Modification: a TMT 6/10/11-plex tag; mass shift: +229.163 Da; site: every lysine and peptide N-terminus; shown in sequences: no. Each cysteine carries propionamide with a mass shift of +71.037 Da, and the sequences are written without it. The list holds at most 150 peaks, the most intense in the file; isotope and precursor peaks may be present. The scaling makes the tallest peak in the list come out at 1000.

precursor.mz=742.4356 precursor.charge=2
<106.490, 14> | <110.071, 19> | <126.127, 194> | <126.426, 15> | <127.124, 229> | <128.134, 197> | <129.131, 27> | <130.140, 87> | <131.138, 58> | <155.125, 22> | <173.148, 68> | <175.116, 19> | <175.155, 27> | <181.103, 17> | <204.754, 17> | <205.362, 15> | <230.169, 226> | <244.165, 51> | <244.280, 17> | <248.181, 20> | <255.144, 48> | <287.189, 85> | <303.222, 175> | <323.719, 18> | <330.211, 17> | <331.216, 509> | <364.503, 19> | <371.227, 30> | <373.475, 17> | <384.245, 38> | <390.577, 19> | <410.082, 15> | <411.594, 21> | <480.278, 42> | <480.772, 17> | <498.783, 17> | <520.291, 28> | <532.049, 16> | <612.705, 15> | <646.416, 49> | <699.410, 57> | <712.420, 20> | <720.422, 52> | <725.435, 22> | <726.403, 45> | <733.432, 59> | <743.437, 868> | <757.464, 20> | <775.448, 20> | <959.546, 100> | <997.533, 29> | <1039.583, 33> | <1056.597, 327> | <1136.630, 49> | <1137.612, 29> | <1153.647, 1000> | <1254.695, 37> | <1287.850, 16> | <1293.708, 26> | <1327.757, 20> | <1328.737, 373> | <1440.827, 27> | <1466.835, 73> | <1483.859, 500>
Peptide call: TPPPSQ(deam)GKGR 0.98
Theoretical neutral mass: 1482.8560 Da; Precursor error: +0.4 ppm; Source protein: Isoform 4 of Myelin basic protein (Mbp, P04370-4); Location: 122-131
Peaks accounted for: tag reporter (126.127) | tag reporter (127.124) | tag reporter (128.134) | tag reporter (129.131) | tag reporter (130.140) | tag reporter (131.138) | y1 (175.116) | intact tag (230.169) | a1 (303.222) | b1 (331.216) | y7 2+ (480.278) | y8-NH3 2+ (520.291) | y4 (646.416) | parent-H2O 2+ (733.432) | y5 (775.448) | y7 (959.546) | y8-NH3 (1039.583) | y8 (1056.597) | y9-NH3 (1136.630) | y9 (1153.647) | parent (1483.859)

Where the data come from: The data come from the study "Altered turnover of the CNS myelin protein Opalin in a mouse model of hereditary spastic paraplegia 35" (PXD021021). The sample material stems from Mus musculus. The sample: material: brain myelin; mixed conditions: wild type and FA2H knockout at 6, 13 and 17 months. The digestion used trypsin. Instrument | LTQ Orbitrap Velos. Note that fragments of known charge are reported as if singly charged.